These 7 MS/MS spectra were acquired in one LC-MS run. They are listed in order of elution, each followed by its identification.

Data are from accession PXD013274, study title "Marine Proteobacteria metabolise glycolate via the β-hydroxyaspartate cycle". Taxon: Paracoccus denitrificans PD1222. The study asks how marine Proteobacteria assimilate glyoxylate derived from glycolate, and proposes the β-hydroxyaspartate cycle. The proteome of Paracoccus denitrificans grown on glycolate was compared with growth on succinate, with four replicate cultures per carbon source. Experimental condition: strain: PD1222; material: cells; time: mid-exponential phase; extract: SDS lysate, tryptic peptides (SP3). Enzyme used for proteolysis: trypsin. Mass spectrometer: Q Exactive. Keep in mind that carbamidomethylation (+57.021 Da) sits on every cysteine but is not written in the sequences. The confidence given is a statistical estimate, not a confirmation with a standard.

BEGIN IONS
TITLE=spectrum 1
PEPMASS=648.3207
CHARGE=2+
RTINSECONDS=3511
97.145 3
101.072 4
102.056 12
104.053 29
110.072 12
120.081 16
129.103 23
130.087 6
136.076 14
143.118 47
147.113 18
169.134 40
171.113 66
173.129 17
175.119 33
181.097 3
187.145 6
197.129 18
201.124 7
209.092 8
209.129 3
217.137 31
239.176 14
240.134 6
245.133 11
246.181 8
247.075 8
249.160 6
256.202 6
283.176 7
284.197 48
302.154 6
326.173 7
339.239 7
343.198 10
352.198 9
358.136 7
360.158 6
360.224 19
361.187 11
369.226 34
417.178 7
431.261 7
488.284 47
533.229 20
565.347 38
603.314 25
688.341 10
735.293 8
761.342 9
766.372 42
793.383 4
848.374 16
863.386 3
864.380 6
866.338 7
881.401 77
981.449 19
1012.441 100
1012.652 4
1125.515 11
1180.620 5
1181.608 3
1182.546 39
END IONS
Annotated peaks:
ion	m/z
y9	1012.44
y8	881.40
b2	171.11
b3	284.20
y5	488.28
a2	143.12
y7	766.37
y11	1182.55
internal IM-CO	217.14
Imm-M	104.05
y6	603.31
y1-H2O	129.10
y3	360.22
y1	147.11
Imm-Y	136.08
internal IM	245.13
y3-NH3	343.20
internal MD	247.08
y2	246.18
internal GIMD	417.18
y4	431.26
internal DGAN	358.14
a3	256.20
y8-NH3	864.38
internal IMD	360.16
y1-NH3	130.09
internal GIM	302.15
y8-H2O	863.39
Top candidate: IGIMDYDGANVK
Confidence in the match: secure, 99%
Chemical formula: C56H90N14O19S
Bond coverage: 11 of 11
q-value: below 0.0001
Looks chimeric with: AVLEHGADMGISLDGDADR (3+, m/z 647.97): y1 175.12, y5 533.23, y7 761.34, b8 793.38, y8 848.37, b10 981.45

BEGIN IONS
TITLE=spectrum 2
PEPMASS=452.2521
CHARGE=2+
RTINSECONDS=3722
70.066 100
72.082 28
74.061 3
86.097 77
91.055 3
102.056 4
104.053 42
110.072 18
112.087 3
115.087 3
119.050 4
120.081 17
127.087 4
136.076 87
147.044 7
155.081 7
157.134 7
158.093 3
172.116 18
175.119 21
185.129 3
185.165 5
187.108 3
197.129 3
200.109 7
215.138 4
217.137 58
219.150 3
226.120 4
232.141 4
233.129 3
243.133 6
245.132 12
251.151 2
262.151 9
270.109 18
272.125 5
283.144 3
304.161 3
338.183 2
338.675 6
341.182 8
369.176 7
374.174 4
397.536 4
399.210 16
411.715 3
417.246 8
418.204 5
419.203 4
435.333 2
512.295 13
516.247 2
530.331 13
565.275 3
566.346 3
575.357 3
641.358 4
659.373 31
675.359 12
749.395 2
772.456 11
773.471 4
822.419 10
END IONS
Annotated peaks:
ion	m/z
Imm-L/I	86.10
a2	217.14
Imm-M	104.05
y5	659.37
y1	175.12
y4	530.33
b2	245.13
y6	772.46
y3	417.25
b3	374.17
y5-H2O	641.36
Imm-E	102.06
y2	304.16
y1-NH3	158.09
Imm-R-NH3	112.09
Top candidate: MLEILER
Confidence in the match: secure, 99%
Chemical formula: C39H70N10O12S
Bond coverage: 6 of 6
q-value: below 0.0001

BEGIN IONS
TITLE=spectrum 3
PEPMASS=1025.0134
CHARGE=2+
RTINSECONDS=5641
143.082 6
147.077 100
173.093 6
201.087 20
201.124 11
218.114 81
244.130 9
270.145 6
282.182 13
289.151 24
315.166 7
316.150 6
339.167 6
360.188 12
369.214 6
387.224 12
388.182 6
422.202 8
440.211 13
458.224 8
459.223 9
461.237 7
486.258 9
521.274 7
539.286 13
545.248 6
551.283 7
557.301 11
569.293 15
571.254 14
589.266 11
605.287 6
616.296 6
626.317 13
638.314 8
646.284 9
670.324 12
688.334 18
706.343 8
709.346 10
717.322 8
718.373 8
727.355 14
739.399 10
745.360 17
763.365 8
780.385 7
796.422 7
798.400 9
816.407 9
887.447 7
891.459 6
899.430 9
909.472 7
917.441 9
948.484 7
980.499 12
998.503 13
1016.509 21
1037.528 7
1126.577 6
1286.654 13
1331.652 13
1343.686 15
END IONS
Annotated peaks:
ion	m/z
y1	147.08
y2	218.11
y3	289.15
b11	1016.51
y2-NH3	201.09
b7-H2O	688.33
b8-H2O	745.36
internal PGVSLD	569.29
y15	1343.69
b14	1331.65
y14	1286.65
b3-H2O	282.18
b11-H2O	998.50
y4	360.19
b4	387.22
internal SI	201.12
b10	917.44
internal GVS	244.13
b10-H2O	899.43
b7	706.34
b8	763.37
y8	718.37
y5	461.24
internal TAAA	315.17
internal AA	143.08
b4-H2O	369.21
internal TA	173.09
internal SLD	316.15
y7	605.29
Top candidate: VSISSTMGPGVSLDLGSTAAAQ
Confidence in the match: secure, 99%
Chemical formula: C85H145N23O33S
Bond coverage: 12 of 21
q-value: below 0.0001

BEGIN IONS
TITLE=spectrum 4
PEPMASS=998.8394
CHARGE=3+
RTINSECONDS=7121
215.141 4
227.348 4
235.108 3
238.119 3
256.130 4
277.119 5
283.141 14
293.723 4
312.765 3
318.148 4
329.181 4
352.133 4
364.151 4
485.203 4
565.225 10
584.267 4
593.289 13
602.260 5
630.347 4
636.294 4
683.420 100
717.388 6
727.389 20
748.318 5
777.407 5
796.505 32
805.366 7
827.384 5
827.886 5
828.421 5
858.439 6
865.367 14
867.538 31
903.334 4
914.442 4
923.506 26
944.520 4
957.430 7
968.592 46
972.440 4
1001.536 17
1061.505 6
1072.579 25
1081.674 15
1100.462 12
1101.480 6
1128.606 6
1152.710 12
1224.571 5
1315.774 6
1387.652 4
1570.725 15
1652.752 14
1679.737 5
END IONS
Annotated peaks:
ion	m/z
y6	683.42
y9	968.59
y7	796.51
y8	867.54
y10	1081.67
internal PGQ	283.14
internal PCVHV	593.29
y11	1152.71
b17++	957.43
y12	1315.77
b15	1679.74
b23-H2O++	1224.57
b7	777.41
internal LT	215.14
internal EYA	364.15
internal YA	235.11
Top candidate: ALPCVHVPDPDADYEYALTAIPGQLIR
Confidence in the match: probable, 90%
Chemical formula: C135H208N34O41S
Bond coverage: 8 of 26
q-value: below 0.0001

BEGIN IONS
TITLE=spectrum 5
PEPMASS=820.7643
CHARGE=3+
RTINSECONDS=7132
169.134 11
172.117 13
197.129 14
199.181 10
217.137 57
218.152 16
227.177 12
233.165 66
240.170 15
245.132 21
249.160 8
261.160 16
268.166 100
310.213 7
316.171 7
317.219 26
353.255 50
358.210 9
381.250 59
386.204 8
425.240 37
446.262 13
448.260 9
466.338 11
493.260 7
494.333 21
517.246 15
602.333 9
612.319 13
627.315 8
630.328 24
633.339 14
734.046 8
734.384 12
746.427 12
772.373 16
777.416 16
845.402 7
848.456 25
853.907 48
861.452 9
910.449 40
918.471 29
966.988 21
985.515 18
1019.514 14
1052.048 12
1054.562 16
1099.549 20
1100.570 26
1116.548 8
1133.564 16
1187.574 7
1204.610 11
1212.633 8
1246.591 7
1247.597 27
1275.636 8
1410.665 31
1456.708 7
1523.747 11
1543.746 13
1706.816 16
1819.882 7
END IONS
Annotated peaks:
ion	m/z
internal PGL	268.17
a2	233.17
internal PGLI	381.25
y15++	853.91
y16++	910.45
y3	317.22
y20++	1100.57
y8	848.46
y17++	966.99
internal PGLII	494.33
y10	1099.55
y9	985.52
y15	1706.82
y14++	772.37
b2	261.16
y7	777.42
y4	446.26
y14	1543.75
y20+++ isotope	734.38
y19++	1052.05
b3	358.21
y11	1212.63
y20+++	734.05
y13	1456.71
y16	1819.88
y15-NH3++	845.40
y9++	493.26
Top candidate: LFPGLIIYSDELNHASMIEGIK
Confidence in the match: secure, 99%
Chemical formula: C113H178N26O33S
Bond coverage: 14 of 21
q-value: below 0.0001

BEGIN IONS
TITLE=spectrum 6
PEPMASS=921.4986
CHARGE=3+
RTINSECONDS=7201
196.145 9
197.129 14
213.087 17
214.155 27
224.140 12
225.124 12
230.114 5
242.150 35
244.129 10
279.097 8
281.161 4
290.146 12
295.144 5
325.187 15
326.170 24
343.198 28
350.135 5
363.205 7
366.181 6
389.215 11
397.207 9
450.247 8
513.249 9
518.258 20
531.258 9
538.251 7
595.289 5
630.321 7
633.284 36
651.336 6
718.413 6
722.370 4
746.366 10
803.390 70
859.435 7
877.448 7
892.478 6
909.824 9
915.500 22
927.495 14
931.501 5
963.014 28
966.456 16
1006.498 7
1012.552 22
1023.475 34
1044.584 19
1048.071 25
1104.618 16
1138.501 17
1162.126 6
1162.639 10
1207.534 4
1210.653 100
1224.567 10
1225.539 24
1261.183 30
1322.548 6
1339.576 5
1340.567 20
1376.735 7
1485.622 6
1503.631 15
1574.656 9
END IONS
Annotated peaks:
ion	m/z
y23++	1210.65
b2	242.15
y24++	1261.18
y18++	963.01
b3	343.20
a2	214.16
y20++	1048.07
b3-NH3	326.17
precursor-H2O+++	915.50
y19++	1012.55
y10	1044.58
internal PD	213.09
y21++	1104.62
b3-H2O	325.19
y17++	927.50
b2-H2O	224.14
y5++	290.15
b2-NH3	225.12
internal PDLA	397.21
y4	450.25
b5-NH3	538.25
b6-NH3	651.34
b9-NH3	892.48
y22++	1162.13
y9	931.50
b7-NH3	722.37
Top candidate: QLTPDLAVAAQIRPEDLPALAEAGFR
Confidence in the match: probable, 90%
Chemical formula: C123H200N34O38
Bond coverage: 12 of 25
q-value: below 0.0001

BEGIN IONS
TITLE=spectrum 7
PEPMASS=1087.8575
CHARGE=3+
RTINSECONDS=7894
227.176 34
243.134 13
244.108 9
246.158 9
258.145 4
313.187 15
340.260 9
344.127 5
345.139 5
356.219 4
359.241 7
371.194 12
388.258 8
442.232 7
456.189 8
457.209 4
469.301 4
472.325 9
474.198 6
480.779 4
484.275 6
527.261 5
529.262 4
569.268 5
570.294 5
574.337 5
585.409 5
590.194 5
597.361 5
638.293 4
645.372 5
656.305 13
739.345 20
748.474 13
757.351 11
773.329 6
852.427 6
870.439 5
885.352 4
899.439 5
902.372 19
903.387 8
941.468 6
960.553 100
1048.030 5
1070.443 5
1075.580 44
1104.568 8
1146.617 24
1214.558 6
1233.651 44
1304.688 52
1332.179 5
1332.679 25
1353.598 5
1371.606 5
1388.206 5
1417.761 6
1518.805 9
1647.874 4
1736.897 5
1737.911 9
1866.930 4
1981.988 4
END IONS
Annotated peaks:
ion	m/z
y8	960.55
y12	1304.69
y11	1233.65
y9	1075.58
internal II	227.18
y10	1146.62
b8	902.37
b3	313.19
y6	748.47
internal PSVGWE	656.31
y4	472.33
y14	1518.81
internal III	340.26
y2	246.16
internal GW	244.11
b4	442.23
y3	359.24
internal GWET	474.20
b7	773.33
y13	1417.76
b12-H2O	1353.60
b12	1371.61
internal PSVGW	527.26
b9-H2O	1070.44
y5	585.41
internal ASAD	345.14
y8++	480.78
y15	1647.87
b5	529.26
b8-NH3	885.35
Top candidate: NVVESDEEWPSVGWETIASADPDYIIIAR
Confidence in the match: secure, 99%
Chemical formula: C146H217N35O50
Bond coverage: 19 of 28
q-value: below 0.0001